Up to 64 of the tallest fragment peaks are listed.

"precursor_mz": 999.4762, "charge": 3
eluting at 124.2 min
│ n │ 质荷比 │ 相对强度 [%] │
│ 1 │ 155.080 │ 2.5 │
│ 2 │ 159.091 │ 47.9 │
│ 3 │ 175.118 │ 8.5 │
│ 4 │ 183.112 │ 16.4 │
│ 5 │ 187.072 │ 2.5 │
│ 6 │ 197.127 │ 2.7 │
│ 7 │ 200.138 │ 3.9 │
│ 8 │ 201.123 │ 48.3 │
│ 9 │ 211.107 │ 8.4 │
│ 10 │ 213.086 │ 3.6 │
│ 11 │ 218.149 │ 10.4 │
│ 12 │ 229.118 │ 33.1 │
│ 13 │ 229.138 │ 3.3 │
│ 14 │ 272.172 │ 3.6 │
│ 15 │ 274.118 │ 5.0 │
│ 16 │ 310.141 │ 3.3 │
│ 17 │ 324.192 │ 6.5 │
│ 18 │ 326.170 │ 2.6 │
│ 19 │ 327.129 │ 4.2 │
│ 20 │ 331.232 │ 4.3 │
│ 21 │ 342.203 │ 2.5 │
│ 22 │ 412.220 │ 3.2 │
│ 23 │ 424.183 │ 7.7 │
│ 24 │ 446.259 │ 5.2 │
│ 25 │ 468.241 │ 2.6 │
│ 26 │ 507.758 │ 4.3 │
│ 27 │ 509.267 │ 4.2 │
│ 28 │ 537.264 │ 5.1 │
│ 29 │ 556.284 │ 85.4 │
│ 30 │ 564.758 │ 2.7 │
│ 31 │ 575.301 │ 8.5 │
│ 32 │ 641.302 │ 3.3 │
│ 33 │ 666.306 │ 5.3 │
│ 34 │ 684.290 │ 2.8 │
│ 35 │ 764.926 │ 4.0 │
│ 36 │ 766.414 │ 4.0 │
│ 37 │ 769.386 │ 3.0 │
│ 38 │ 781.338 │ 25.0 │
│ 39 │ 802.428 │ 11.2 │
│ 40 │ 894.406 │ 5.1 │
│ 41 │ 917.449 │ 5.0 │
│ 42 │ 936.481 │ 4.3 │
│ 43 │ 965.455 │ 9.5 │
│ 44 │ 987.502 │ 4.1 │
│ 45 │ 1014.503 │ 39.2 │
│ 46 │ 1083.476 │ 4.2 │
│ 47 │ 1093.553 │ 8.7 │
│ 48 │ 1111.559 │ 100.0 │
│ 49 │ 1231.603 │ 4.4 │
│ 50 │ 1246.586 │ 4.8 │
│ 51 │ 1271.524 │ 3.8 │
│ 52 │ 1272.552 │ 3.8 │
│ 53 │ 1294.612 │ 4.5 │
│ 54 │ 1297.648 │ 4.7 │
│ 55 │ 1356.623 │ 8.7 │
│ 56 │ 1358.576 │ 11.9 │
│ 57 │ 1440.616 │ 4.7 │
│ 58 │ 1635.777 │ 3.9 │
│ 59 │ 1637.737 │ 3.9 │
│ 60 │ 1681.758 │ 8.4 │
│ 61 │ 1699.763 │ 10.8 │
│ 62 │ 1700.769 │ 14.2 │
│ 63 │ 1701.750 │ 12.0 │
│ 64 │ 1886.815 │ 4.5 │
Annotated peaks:
y2+: 218.149
y3+: 331.232
y4+: 446.259
y5+: 575.301
y7+: 802.428
y8+: 917.449
y9+: 1014.503
y9++: 507.758
y10+: 1111.559
y10++: 556.284
y11+: 1297.648
b2+: 229.118
b3+: 342.203
b13+: 1356.623
b16+: 1699.763
y2-H2O+: 200.138
y10-H2O+: 1093.553
b2-H2O+: 211.107
b3-H2O+: 324.192
b5-H2O+: 468.241
b8-H2O+: 769.386
b16-H2O+: 1681.758
a2+: 201.123
internal PD: 213.086
internal PPD: 310.141
internal PDN: 327.129
internal PPDN: 424.183
internal PPDNI: 537.264
internal PPDNIE: 666.306
immonium W: 159.091
b16+ isotope: 1700.769
First choice: EVLSGMGLHLGM(ox)DVEDWPPDNIEDLAK (80%); or EVLSGM(ox)GLHLGMDVEDWPPDNIEDLAK (10%)
Too few site-determining ions to place the modification firmly.
Protein match: DNA-directed RNA polymerase subunit alpha (rpoA, Q5LW32); Taxon: Ruegeria pomeroyi

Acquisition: The study's record names Alteromonas macleodii and Ruegeria pomeroyi DSS-3. The sample: strain: DSS-3; material: cells; medium: acetate. Digestion protease: trypsin. The instrument used was Orbitrap Fusion.